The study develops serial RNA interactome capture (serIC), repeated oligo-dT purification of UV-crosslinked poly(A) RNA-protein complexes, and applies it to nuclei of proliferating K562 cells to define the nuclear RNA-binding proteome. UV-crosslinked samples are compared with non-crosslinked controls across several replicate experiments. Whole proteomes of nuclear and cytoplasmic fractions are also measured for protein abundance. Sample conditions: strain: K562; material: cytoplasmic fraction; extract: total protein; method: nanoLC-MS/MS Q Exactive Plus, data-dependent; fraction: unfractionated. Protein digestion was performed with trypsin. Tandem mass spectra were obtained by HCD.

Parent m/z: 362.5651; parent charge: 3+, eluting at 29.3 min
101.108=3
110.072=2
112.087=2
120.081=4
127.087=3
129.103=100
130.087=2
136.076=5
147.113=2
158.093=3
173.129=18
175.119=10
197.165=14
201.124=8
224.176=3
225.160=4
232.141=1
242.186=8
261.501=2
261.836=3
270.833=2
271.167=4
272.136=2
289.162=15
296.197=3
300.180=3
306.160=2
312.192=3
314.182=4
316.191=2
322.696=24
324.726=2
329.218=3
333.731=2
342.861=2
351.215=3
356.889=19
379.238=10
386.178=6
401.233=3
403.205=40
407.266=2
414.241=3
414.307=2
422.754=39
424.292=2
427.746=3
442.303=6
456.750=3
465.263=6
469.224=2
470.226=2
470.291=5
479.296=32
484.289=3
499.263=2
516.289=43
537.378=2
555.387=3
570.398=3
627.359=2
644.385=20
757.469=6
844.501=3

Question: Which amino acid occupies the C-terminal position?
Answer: R (arginine).

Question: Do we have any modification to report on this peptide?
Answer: None.

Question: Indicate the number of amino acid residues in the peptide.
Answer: Number of residues: 10.

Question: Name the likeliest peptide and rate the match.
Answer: KLSLKLNGGR (99%)

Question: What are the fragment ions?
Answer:
| m/z | ion |
|---|---|
| 101.108 | a1 |
| 112.087 | R-NH3 immonium |
| 158.093 | y1-NH3 |
| 173.129 | internal LS-CO |
| 175.119 | y1 |
| 201.124 | internal LS |
| 224.176 | b2-H2O |
| 225.160 | b2-NH3 |
| 232.141 | y2 |
| 242.186 | b2 |
| 272.136 | y3-NH3 |
| 289.162 | y3 |
| 312.192 | b3-NH3 |
| 314.182 | y6-NH3^2+ |
| 322.696 | y6^2+ |
| 329.218 | b3 |
| 333.731 | b6-NH3^2+ |
| 356.889 | parent-NH3^3+ |
| 379.238 | y7^2+ |
| 386.178 | y4-NH3 |
| 403.205 | y4 |
| 414.241 | y8-NH3^2+ |
| 414.307 | a4 |
| 422.754 | y8^2+ |
| 424.292 | b4-H2O |
| 442.303 | b4 |
| 470.291 | y9-H2O^2+ |
| 479.296 | y9^2+ |
| 499.263 | y5-NH3 |
| 516.289 | y5 |
| 570.398 | b5 |
| 627.359 | y6-NH3 |
| 644.385 | y6 |
| 757.469 | y7 |
| 844.501 | y8 |

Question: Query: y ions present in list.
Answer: y1, y2, y3, y4, y5, y6, y7, y8 and y9.

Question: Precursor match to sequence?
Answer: A theoretical m/z of 362.5645 puts the error at +1.6 ppm.